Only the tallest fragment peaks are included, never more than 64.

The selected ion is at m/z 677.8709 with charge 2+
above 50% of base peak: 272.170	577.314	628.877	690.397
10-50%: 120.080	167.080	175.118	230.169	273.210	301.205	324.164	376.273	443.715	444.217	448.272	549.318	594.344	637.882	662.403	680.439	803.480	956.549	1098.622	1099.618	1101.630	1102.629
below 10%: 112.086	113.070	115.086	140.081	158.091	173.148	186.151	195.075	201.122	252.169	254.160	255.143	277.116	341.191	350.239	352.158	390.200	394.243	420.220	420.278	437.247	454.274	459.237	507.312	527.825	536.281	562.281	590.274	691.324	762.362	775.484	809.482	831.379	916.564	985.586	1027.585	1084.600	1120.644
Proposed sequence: [TMT6plex]-AFELILS[Phospho]PR - 99%
Monoisotopic mass: 1353.7260 Da | Matched intensity: 67% | Bond coverage: 8 of 8 | Protein match: Stathmin (STMN1, P16949) | Protein's organism: Homo sapiens | Neutral mass: 1353.727 Da | Residues whose order the peaks leave open: none
Labelled peaks: 628.877 p-H3PO4^2; 690.397 b4; 577.314 b3; 272.170 y2; 230.169 cleaved tag; 803.480 b5; 175.118 y1; 120.080 Imm-F; 301.205 b1; 448.272 b2; 273.210 a1; 680.439 y6-H3PO4; 956.549 y8-H3PO4; 549.318 a3; 324.164 y5-H2O^2; 662.403 a4; 277.116 FE internal; 158.091 y1-NH3; 985.586 b7-H3PO4; 255.143 y2-NH3; 454.274 y4-H3PO4; 775.484 a5; 341.191 y3-H3PO4; 809.482 y7-H3PO4; 112.086 Imm-R-NH3; 420.278 a2; 916.564 b6; 254.160 y2-H2O; 390.200 FEL internal

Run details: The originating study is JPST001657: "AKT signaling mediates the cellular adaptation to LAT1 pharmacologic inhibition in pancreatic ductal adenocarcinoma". organism=Homo sapiens. The study asks how pancreatic cancer cells adapt to pharmacologic inhibition of the amino acid transporter LAT1. MIA PaCa-2 cells were treated with the LAT1 inhibitor JPH203, and a second experiment combined it with the AKT inhibitor MK-2206. Each experiment is one TMT-multiplexed set: the phosphoproteomics set was enriched by IMAC and run as several fractions, and the combination set was run as two runs. Digestion protease: trypsin. The experiment used Q Exactive as its mass spectrometer.